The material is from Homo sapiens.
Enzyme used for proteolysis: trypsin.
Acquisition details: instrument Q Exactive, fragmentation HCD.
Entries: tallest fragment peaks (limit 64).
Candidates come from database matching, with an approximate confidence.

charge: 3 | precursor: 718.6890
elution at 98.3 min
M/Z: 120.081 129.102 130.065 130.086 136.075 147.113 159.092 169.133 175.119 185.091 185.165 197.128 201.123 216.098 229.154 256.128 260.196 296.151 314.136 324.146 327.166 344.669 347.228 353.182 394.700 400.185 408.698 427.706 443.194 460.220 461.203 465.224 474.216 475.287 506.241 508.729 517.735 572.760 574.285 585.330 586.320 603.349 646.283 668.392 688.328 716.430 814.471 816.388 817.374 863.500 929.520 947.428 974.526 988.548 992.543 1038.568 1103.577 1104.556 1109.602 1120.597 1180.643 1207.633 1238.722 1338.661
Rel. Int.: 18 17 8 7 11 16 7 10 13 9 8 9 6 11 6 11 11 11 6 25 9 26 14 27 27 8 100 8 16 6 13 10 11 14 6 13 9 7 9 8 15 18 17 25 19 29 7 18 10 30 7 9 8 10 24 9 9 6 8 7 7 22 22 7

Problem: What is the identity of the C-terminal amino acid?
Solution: Residue: lysine (K).

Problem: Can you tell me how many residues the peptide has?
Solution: 17 amino acid residues.

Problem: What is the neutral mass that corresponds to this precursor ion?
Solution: Applying (m/z − 1.00728) × 3 yields 2153.045 Da.

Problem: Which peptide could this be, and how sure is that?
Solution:
- HWHLNQMSQEFLQQSLK 99%

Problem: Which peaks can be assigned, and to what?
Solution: y1 +K at 147.11; y2 +L at 260.20; y3 +S at 347.23; y4 +Q at 475.29; y5 +Q at 603.35; y6 +L at 716.43; y7 +F at 863.50; y8 +E at 992.54; y9 +Q at 1120.60; y10 +S at 1207.63; y11 +M at 1338.66; b2 +HW at 324.15; b3 +H at 461.20; b4 +L at 574.29; b5 +N at 688.33; b5(2+) at 344.67; b6 +Q at 816.39; b6(2+) at 408.70; b7 +M at 947.43; b7(2+) at 474.22; b8(2+) +S at 517.74; b10(2+) +QE at 646.28; y1-H2O at 129.10; y1-NH3 at 130.09; y5-H2O at 585.33; y5-NH3 at 586.32; y8-H2O at 974.53; y9-NH3 at 1103.58; b3-H2O at 443.19; b6-NH3(2+) at 400.19; b8-H2O(2+) at 508.73; b9-H2O(2+) at 572.76; a2 at 296.15; int. SL at 201.12; int. SQ at 216.10; immonium F at 120.08; immonium W at 159.09

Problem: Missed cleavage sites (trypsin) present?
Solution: None present.

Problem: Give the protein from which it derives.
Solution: GPI-N-acetylgalactosamine transferase PGAP4 (PGAP4, Q9BRR3), residues 55 to 71.